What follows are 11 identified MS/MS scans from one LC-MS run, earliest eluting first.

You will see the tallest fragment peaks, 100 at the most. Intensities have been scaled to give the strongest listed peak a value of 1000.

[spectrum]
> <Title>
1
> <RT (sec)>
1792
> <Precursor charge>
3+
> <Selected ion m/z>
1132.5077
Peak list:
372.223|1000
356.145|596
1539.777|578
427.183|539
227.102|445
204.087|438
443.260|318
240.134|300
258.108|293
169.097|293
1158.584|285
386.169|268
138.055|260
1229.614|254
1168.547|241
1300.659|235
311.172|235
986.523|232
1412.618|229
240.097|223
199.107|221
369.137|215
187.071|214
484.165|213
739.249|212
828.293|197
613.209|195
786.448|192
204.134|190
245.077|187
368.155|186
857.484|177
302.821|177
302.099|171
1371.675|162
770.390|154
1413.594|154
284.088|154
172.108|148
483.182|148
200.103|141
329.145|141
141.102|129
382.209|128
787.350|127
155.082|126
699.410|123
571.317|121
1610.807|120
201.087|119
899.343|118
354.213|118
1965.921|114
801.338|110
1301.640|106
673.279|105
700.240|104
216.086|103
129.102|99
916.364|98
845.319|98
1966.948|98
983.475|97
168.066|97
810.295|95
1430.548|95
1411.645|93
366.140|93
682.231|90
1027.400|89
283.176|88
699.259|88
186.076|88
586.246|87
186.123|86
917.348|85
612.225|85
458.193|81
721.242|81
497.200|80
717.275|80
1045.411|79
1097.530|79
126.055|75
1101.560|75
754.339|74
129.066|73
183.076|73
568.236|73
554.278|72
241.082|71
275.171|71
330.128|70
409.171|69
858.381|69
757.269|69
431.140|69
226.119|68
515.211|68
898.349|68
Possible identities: {"QAGEDESGAAEQEQPEEAPAAAAGDEASKQAPAGK": 0.99}
Intensity explained: 75%
Labelled peaks: y4 at 372.223, PEE internal at 356.145, y17 at 1539.777, PEEA internal at 427.183, PE internal at 227.102, y5 at 443.260, APA internal at 240.134, EQ internal at 258.108, AP internal at 169.097, y12 at 1158.584, b4 at 386.169, y13 at 1229.614, y14 at 1300.659, APAA internal at 311.172, y10 at 986.523, b3-17 at 240.097, PE-28 internal at 199.107, b4-17 at 369.137, GE internal at 187.071, b5-17 at 484.165, b9-17 at 828.293, b6-17 at 613.209, y8 at 786.448, y2 at 204.134, ED internal at 245.077, b4-18 at 368.155, y9 at 857.484, GED internal at 302.099, y15 at 1371.675, y17^2 at 770.390, GED-18 internal at 284.088, a2 at 172.108, b5-18 at 483.182, b2 at 200.103, AEQ internal at 329.145, AP-28 internal at 141.102, PAAAA internal at 382.209, y7 at 699.410, y6 at 571.317, y18 at 1610.807, AE internal at 201.087, b10-17 at 899.343, y4-18 at 354.213, y21 at 1965.921, b7-17 at 700.240, y1-18 at 129.102, b10 at 916.364, b9 at 845.319, y21^2 at 983.475, b14 at 1430.548, b11-18 at 1027.400, b7-18 at 699.259, y2-18 at 186.123, b6-18 at 612.225, b7 at 717.275, b11 at 1045.411, y11 at 1101.560, AG internal at 129.066, b2-17 at 183.076, y3 at 275.171, EEA internal at 330.128, b8-17 at 757.269, GEDE internal at 431.140, QP internal at 226.119, EQEQ internal at 515.211, b10-18 at 898.349

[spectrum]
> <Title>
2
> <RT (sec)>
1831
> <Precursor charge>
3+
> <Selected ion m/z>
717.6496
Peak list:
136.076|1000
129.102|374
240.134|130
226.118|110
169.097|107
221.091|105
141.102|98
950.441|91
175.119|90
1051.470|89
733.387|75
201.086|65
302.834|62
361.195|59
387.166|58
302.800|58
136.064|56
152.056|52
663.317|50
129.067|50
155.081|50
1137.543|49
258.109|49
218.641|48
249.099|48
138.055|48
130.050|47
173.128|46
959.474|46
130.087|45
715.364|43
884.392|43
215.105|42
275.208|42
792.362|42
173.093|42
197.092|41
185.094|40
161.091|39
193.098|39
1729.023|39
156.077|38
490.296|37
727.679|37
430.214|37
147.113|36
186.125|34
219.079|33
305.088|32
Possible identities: {"YGYPAAM(+15.99)ATEAEM(+15.99)ENTNKK": 0.90}
Intensity explained: 51%
Labelled peaks: imm Y at 136.076, y1-18 at 129.102, PAA internal at 240.134, b2 at 221.091, y6 at 733.387, PAAM(+15.99) internal at 387.166, y1-17 at 130.087, y6-18 at 715.364, y16^2 at 884.392, y2 at 275.208, a2 at 193.098, y4 at 490.296, y1 at 147.113

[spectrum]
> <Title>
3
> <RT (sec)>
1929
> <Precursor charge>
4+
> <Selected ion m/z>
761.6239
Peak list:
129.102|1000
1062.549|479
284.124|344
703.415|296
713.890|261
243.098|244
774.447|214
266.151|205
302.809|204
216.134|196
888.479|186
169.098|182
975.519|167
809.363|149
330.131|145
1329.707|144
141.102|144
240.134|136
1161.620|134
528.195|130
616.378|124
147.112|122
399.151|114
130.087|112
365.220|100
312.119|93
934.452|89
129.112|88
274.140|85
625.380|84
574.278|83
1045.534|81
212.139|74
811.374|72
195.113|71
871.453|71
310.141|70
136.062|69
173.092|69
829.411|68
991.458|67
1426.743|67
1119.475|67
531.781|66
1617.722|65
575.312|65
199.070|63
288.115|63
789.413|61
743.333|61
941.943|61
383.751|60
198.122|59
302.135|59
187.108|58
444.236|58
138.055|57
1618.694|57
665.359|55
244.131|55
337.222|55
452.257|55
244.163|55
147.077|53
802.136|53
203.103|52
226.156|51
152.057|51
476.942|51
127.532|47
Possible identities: {"(+42.01)-AESSEKSTQESKPADPPAVSSNASARLEK": 0.90}
Intensity explained: 77%
Labelled peaks: y1-18 at 129.102, y10 at 1062.549, PAD internal at 284.124, y6 at 703.415, y14^2 at 713.890, b2 at 243.098, y7 at 774.447, PPA internal at 266.151, KS internal at 216.134, y8 at 888.479, PA internal at 169.098, y9 at 975.519, b15^2 at 809.363, b3 at 330.131, y13 at 1329.707, PA-28 internal at 141.102, y11 at 1161.620, b5-18 at 528.195, y5 at 616.378, y1 at 147.112, b4-18 at 399.151, y1-17 at 130.087, PPAV internal at 365.220, b3-18 at 312.119, y27^3 at 934.452, imm R at 129.112, VSS internal at 274.140, y10-17 at 1045.534, PP internal at 195.113, y8-17 at 871.453, DPP internal at 310.141, b19^2 at 991.458, y14 at 1426.743, b10 at 1119.475, y10^2 at 531.781, b15 at 1617.722, b18^2 at 941.943, KS-18 internal at 198.122, a3 at 302.135, VS internal at 187.108, y13^2 at 665.359, KP internal at 226.156

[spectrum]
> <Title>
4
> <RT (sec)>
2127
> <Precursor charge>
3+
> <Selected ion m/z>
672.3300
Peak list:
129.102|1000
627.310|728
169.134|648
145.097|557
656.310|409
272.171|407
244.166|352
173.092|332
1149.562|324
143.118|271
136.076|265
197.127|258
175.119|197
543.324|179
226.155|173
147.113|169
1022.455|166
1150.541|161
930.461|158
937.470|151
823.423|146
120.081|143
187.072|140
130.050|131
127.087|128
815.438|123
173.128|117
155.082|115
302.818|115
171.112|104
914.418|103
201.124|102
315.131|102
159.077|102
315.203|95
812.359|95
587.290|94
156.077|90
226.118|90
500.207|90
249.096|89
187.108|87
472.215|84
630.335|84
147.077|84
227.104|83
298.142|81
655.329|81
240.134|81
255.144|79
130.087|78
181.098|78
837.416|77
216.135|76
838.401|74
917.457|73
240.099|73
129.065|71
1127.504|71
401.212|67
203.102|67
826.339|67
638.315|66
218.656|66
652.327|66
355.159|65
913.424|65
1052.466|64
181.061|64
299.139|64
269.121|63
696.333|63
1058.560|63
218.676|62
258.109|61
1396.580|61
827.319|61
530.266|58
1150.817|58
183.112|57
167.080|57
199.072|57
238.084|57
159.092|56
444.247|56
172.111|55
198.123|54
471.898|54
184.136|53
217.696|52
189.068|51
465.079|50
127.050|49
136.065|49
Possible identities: {"AVPVSSTSHPDNPVPEEPR": 0.99}
Intensity explained: 21%
Labelled peaks: y5 at 627.310, y2 at 272.171, y10 at 1149.562, a2 at 143.118, y1 at 175.119, y8 at 937.470, y7 at 823.423, b2 at 171.112, y17-17^2 at 914.418, y2-17 at 255.144, y3 at 401.212, y4 at 530.266

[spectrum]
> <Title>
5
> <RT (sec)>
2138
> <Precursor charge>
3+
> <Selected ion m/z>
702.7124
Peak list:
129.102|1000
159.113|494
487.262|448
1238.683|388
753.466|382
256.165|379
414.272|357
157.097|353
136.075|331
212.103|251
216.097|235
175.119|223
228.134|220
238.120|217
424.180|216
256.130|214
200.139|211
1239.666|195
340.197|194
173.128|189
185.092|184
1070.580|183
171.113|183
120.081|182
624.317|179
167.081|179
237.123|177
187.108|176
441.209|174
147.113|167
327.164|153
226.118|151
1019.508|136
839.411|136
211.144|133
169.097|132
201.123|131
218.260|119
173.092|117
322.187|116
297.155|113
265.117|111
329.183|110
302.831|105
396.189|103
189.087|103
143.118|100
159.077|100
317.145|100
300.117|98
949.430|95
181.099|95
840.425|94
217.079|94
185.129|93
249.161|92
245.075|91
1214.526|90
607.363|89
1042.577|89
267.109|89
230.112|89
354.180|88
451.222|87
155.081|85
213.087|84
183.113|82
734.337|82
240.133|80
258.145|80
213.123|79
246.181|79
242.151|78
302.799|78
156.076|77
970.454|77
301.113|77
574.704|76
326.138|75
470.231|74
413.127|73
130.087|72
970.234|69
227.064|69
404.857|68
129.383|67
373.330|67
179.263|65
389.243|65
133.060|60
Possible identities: {"GVVATPSAANPASTEPNKPAVK": 0.90}
Intensity explained: 39%
Labelled peaks: a2 at 129.102, y3^2 at 159.113, y12 at 1238.683, y7 at 753.466, b3 at 256.165, y4 at 414.272, b2 at 157.097, SAA-18 internal at 212.103, PSA-18 internal at 238.120, PSA internal at 256.130, PNK internal at 340.197, y10 at 1070.580, PSAAN internal at 441.209, y1 at 147.113, PSAA internal at 327.164, b12-17 at 1019.508, SAA internal at 230.112, AANP internal at 354.180, y2 at 246.181, y1-17 at 130.087

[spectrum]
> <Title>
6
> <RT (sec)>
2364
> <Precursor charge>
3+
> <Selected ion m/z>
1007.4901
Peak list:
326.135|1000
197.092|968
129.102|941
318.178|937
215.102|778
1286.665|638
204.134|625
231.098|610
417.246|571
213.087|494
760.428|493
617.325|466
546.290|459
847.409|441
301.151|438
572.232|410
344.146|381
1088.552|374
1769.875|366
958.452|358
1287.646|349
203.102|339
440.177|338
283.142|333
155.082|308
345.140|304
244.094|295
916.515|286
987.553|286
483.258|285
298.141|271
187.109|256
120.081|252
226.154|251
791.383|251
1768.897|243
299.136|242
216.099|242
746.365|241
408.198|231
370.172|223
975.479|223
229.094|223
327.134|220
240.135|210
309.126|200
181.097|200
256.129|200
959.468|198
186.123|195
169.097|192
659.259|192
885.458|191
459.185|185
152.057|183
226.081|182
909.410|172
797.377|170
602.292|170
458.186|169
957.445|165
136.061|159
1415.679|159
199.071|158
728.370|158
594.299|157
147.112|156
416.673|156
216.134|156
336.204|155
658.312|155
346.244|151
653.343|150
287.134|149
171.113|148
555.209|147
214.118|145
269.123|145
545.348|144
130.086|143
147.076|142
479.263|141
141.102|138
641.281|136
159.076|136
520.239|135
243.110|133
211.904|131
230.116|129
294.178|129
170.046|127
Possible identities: {"(+42.01)-ATENNSSVVNGHPKQEPTIQTEAEVNGK": 0.99}
Intensity explained: 63%
Labelled peaks: b3-18 at 326.135, b2-18 at 197.092, y1-18 at 129.102, y3 at 318.178, b2 at 215.102, y12 at 1286.665, y2 at 204.134, TE internal at 231.098, y4 at 417.246, TE-18 internal at 213.087, y6 at 617.325, y5 at 546.290, y8 at 847.409, y3-17 at 301.151, b5 at 572.232, b3 at 344.146, y10 at 1088.552, y9-17 at 958.452, TE-28 internal at 203.102, b4-18 at 440.177, TEN internal at 345.140, EN internal at 244.094, PKQE internal at 483.258, a2 at 187.109, PK internal at 226.154, y16 at 1768.897, EN-28 internal at 216.099, y7 at 746.365, VNGH internal at 408.198, y9 at 975.479, NN internal at 229.094, y2-18 at 186.123, b6 at 659.259, TENN internal at 459.185, EN-18 internal at 226.081, b4 at 458.186, y9-18 at 957.445, y13 at 1415.679, y7-18 at 728.370, y1 at 147.112, b5-17 at 555.209, VN internal at 214.118, y1-17 at 130.086

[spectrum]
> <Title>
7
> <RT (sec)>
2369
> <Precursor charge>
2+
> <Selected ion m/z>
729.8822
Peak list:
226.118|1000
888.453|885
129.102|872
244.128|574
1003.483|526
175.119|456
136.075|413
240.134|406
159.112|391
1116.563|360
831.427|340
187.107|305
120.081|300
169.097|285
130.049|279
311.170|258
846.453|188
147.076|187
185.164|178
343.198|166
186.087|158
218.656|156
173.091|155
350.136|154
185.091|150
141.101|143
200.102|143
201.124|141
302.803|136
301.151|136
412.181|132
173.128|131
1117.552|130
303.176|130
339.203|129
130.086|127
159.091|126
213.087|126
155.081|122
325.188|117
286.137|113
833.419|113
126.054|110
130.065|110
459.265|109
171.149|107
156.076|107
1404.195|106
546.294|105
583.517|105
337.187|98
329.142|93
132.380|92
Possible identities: {"GSVVLDGPSTSGVQR": 0.99}
Intensity explained: 39%
Labelled peaks: b3-18 at 226.118, y9 at 888.453, b3 at 244.128, y10 at 1003.483, y1 at 175.119, y11 at 1116.563, y8 at 831.427, b4 at 343.198, y2 at 303.176, b4-18 at 325.188, LDG internal at 286.137, y4 at 459.265, y5 at 546.294

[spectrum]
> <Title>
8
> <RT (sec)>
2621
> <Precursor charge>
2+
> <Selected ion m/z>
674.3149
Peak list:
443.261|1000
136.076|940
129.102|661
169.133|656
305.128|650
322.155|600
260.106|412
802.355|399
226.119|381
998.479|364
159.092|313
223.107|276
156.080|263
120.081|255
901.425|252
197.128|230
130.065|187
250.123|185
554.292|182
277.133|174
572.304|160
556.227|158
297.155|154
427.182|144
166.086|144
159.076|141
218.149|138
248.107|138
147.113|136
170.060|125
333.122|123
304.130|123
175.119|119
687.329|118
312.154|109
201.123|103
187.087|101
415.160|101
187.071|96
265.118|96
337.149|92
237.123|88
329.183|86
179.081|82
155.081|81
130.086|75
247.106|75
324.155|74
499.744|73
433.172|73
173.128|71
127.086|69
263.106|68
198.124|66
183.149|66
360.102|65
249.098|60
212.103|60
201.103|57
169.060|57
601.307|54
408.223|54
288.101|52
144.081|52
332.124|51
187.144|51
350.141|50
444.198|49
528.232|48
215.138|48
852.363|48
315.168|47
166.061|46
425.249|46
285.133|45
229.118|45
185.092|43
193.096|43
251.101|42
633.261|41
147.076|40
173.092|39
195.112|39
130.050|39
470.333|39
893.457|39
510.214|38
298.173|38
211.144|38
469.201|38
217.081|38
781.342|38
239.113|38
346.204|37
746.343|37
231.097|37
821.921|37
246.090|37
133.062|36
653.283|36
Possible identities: {"WYPVDDEPQAK": 0.99}
Intensity explained: 45%
Labelled peaks: y4 at 443.261, imm Y at 136.076, y1-18 at 129.102, a2 at 322.155, y7 at 802.355, y9 at 998.479, imm W at 159.092, y8 at 901.425, y5-18 at 554.292, y5 at 572.304, PVDDE internal at 556.227, PQA internal at 297.155, PVDD internal at 427.182, y2 at 218.149, y1 at 147.113, y6 at 687.329, PVD internal at 312.154, y2-17 at 201.123, y3-17 at 329.183, y1-17 at 130.086, y9^2 at 499.744, DDE internal at 360.102, y4-18 at 425.249

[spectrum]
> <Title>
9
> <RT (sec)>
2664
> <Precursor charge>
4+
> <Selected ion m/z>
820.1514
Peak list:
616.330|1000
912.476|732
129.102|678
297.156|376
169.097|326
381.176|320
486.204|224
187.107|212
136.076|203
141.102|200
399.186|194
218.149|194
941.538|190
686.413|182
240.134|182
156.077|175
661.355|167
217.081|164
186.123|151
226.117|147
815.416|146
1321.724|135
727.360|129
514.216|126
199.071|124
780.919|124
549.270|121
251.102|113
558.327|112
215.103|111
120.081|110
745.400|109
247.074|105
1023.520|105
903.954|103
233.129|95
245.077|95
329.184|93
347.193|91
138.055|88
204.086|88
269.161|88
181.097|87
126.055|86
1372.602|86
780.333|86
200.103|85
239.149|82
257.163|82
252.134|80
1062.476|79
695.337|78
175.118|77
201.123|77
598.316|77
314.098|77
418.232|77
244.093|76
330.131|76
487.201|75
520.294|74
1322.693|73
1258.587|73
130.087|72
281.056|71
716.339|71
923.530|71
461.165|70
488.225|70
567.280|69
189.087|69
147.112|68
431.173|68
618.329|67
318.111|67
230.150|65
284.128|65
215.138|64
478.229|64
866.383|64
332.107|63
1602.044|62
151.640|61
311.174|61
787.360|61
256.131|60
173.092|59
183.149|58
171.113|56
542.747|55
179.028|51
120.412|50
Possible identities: {"KQSLTKPASPPGEPAAMDVDTDEPAQPTAEAK": 0.99}
Intensity explained: 58%
Labelled peaks: y6 at 616.330, y9 at 912.476, y1-18 at 129.102, PAQ internal at 297.156, PPGE internal at 381.176, PAAMD internal at 486.204, PTAE internal at 399.186, y2 at 218.149, b9 at 941.538, b6 at 686.413, b2-17 at 240.134, b13^2 at 661.355, y8 at 815.416, b13 at 1321.724, y7-17 at 727.360, b16^2 at 780.919, b5 at 558.327, b2-18^2 at 120.081, b15^2 at 745.400, y10-18 at 1023.520, b18^2 at 903.954, y3-18 at 329.184, y3 at 347.193, y13 at 1372.602, b2-18 at 239.149, b2 at 257.163, PPG internal at 252.134, y2-17 at 201.123, y6-18 at 598.316, DTD-18 internal at 314.098, y4 at 418.232, DVD internal at 330.131, b25-18^2 at 1258.587, y1-17 at 130.087, b9-18 at 923.530, y1 at 147.112, DVDT internal at 431.173, AMD internal at 318.111, PPGEP internal at 478.229, DTD internal at 332.107

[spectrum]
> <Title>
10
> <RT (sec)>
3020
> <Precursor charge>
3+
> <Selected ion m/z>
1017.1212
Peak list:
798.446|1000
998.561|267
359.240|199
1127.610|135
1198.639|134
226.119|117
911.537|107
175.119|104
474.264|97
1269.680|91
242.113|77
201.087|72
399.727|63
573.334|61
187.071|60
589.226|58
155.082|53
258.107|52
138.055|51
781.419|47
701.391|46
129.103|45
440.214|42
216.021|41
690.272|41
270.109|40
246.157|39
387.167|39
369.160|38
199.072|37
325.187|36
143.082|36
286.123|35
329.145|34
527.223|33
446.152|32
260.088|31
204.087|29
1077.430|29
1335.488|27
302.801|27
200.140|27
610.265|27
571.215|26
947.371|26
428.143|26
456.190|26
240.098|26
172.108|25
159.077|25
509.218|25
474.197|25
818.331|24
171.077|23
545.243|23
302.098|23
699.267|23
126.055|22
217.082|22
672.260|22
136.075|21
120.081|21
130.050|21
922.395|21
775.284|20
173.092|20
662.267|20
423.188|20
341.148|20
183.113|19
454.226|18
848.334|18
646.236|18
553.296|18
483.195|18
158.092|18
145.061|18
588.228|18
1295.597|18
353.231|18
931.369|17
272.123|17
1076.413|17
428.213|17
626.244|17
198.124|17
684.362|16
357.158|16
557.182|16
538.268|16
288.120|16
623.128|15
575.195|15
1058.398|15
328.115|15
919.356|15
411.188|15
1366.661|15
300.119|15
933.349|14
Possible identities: {"ASTPGMTSDTGAEESGDGEAAESLPQVDLAR": 0.99}
Intensity explained: 74%
Labelled peaks: y7 at 798.446, y9 at 998.561, y3 at 359.240, y10 at 1127.610, y11 at 1198.639, PQ internal at 226.119, y8 at 911.537, y1 at 175.119, y4 at 474.264, y12 at 1269.680, b3-18 at 242.113, AE internal at 201.087, y7^2 at 399.727, y5 at 573.334, GE internal at 187.071, PGMTSD internal at 589.226, PG internal at 155.082, GAE internal at 258.107, y7-17 at 781.419, y6 at 701.391, PQVD internal at 440.214, AES-18 internal at 270.109, y2 at 246.157, TPGM internal at 387.167, DT-18 internal at 199.072, PQV internal at 325.187, AA internal at 143.082, PGM internal at 286.123, GEAA internal at 329.145, b6-18 at 527.223, SGD internal at 260.088, GAE-18 internal at 240.098, b2 at 159.077, b6 at 545.243, DGE internal at 302.098, DT internal at 217.082, AE-28 internal at 173.092, b9 at 848.334, PQVDL internal at 553.296, y1-17 at 158.092, SG internal at 145.061, b10-18 at 931.369, EAA internal at 272.123, PQ-28 internal at 198.124, y6-17 at 684.362, AES internal at 288.120

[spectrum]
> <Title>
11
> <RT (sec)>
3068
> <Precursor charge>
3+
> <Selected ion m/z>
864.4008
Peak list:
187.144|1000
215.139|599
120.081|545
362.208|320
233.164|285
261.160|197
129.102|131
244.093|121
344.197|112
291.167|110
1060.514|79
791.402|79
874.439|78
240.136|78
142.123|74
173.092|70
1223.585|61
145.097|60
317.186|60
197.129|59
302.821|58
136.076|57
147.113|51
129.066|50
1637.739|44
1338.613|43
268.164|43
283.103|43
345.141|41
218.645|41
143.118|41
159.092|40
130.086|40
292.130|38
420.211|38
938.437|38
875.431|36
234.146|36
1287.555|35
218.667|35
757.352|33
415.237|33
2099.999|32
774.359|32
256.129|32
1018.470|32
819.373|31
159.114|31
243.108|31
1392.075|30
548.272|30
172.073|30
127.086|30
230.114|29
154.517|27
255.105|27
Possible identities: {"TIFLTAGDAGNGADYWM(+15.99)SRQEGSK": 0.90}
Intensity explained: 83%
Labelled peaks: a2 at 187.144, b2 at 215.139, imm F at 120.081, b3 at 362.208, IF-28 internal at 233.164, IF internal at 261.160, y1-18 at 129.102, AGD internal at 244.093, b3-18 at 344.197, y3 at 291.167, y9-64 at 1060.514, y7 at 791.402, y8-64 at 874.439, TA internal at 173.092, y10-64 at 1223.585, TA-28 internal at 145.097, b2-18 at 197.129, imm Y at 136.076, y1 at 147.113, AG internal at 129.066, y15-64 at 1637.739, y11-64 at 1338.613, TAGD internal at 345.141, imm W at 159.092, y1-17 at 130.086, y4 at 420.211, y8 at 938.437, y2 at 234.146, AGN internal at 243.108, y5 at 548.272, GN internal at 172.073, TAG internal at 230.114

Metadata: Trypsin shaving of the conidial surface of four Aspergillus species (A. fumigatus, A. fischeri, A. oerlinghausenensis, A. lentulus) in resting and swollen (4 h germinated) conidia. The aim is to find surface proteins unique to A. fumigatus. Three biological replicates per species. Experimental condition: material: conidial surface peptides (trypsin shaving); medium: potato dextrose agar. Proteins were proteolysed with trypsin. The mass spectrometer was Q Exactive HF.